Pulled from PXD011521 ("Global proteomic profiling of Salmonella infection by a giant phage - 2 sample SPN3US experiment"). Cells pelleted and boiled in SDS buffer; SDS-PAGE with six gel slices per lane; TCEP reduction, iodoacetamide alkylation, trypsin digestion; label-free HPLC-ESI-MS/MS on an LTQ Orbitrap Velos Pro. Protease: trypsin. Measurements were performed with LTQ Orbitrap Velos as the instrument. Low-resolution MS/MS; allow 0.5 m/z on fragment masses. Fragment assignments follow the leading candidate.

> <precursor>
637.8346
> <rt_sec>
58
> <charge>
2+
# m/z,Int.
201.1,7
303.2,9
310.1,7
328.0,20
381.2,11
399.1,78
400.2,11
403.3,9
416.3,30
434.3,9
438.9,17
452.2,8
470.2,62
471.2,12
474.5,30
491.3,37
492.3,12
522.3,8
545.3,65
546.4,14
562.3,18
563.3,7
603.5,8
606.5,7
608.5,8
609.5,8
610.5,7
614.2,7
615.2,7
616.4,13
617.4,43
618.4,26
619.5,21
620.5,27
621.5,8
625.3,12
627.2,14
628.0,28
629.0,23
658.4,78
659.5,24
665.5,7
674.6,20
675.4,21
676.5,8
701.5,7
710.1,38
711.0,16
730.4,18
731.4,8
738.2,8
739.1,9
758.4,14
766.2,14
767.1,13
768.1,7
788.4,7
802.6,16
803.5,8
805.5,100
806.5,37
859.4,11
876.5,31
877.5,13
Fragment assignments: [(303.2, "y2"), (416.3, "y3"), (545.3, "y4"), (658.4, "y5"), (805.5, "y6"), (403.3, "y6++"), (876.5, "y7"), (438.9, "y7++"), (474.5, "y8++"), (328.0, "b3"), (399.1, "b4"), (470.2, "b5"), (617.4, "b6"), (730.4, "b7"), (859.4, "b8"), (788.4, "y6-NH3"), (310.1, "b3-H2O"), (381.2, "b4-H2O"), (452.2, "b5-H2O"), (400.2, "b4 iso1"), (471.2, "b5 iso1"), (546.4, "y4 iso1"), (659.5, "y5 iso1"), (731.4, "b7 iso1"), (806.5, "y6 iso1"), (877.5, "y7 iso1")]
Best hit: (pyro)-QSEAAFLEIKR
Confidence in the match: very high
Matched intensity: 59% | Precursor neutral mass: 1273.655 Da